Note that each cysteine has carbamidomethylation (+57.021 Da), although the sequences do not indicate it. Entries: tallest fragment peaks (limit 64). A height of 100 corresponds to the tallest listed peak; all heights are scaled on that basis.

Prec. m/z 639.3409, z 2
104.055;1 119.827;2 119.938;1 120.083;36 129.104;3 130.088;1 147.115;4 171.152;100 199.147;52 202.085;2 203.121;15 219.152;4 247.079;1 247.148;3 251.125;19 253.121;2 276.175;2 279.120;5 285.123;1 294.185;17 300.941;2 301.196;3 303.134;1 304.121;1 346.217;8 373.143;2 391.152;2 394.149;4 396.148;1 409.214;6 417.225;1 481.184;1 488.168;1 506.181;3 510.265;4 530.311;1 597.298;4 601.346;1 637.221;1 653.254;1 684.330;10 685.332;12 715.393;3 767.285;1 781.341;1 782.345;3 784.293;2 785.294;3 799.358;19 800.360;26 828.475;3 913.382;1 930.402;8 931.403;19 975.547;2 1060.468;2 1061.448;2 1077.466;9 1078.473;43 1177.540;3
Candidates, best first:
#1 SNTFLNAIQNR - very likely, 90%
Elemental formula: C54H88N18O18
Monoisotopic mass: 1276.6524 Da
Bond coverage: 7 of 10
Peak assignments: 120.083 imm(F), 202.085 b2, 285.123 b3-18, 303.134 b3, 417.225 y3, 530.311 y4, 601.346 y5, 715.393 y6, 828.475 y7, 975.547 y8
Likely interfering peptide: VVFMDSSTDFK, charge 2, m/z 638.31; its peaks: 147.115 y1, 199.147 b2, 294.185 y2, 346.217 b3, 409.214 y3, 510.265 y4, 597.298 y5, 684.330 y6, 799.358 y7, 930.402 y8, 1077.466 y9

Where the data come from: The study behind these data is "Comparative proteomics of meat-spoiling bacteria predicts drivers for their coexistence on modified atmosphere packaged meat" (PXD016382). Recorded for this sample: material: bacterial cells; medium: meat simulation medium; time: exponential growth phase. For digestion, trypsin was used. Spectra were acquired by HCD fragmentation; the instrument was Q Exactive HF-X.